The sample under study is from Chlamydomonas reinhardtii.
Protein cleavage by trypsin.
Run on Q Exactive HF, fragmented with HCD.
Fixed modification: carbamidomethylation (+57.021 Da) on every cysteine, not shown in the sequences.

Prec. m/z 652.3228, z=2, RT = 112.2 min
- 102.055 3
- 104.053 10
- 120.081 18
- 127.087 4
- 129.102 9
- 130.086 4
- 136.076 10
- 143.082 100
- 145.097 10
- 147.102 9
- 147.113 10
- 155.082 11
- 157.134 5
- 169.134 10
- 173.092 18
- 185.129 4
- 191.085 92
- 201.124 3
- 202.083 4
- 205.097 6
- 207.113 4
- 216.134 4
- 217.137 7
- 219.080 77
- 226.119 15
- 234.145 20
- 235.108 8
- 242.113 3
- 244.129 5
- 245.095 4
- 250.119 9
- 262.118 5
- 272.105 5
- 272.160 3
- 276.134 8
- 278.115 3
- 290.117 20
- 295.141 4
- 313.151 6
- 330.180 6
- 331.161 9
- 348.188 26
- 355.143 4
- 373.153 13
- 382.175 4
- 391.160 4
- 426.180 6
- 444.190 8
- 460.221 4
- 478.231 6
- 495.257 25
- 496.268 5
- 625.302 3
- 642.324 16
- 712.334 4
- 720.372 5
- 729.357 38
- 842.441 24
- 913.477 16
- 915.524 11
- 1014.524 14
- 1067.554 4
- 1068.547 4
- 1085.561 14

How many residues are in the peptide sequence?
The peptide has 12 residues.

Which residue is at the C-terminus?
Lysine (K).

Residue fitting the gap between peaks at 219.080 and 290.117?
A gap of 71.037 fits alanine (A), residue mass 71.037.

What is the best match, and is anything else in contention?
- SMATALSFFNSK - confident, 99%

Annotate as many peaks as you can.
104.053 [imm M], 120.081 [imm F], 129.102 [y1-H2O], 130.086 [y1-NH3], 145.097 [int. AT-CO], 147.113 [y1], 155.082 [int. AT-H2O], 157.134 [int. AL-CO], 173.092 [int. AT], 185.129 [int. AL], 191.085 [a2], 201.124 [int. LS], 202.083 [int. NS], 207.113 [int. SF-CO], 216.134 [y2-H2O], 219.080 [b2], 226.119 [int. ATA-H2O], 234.145 [y2], 235.108 [int. SF], 244.129 [int. ATA], 262.118 [int. FN], 272.105 [b3-H2O], 272.160 [int. ALS], 290.117 [b3], 330.180 [y3-H2O], 331.161 [y3-NH3], 348.188 [y3], 373.153 [b4-H2O], 382.175 [int. SFF], 444.190 [b5-H2O], 478.231 [y4-NH3], 495.257 [y4], 625.302 [y5-NH3], 642.324 [y5], 712.334 [y6-NH3], 729.357 [y6], 842.441 [y7], 913.477 [y8], 1014.524 [y9], 1067.554 [y10-H2O], 1085.561 [y10]

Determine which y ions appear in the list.
y1, y2, y3, y4, y5, y6, y7, y8, y9 and y10.

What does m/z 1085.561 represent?
Ion: y10. m/z: 1085.561. Corresponds to the last 10 residues (ATALSFFNSK), charge 1+.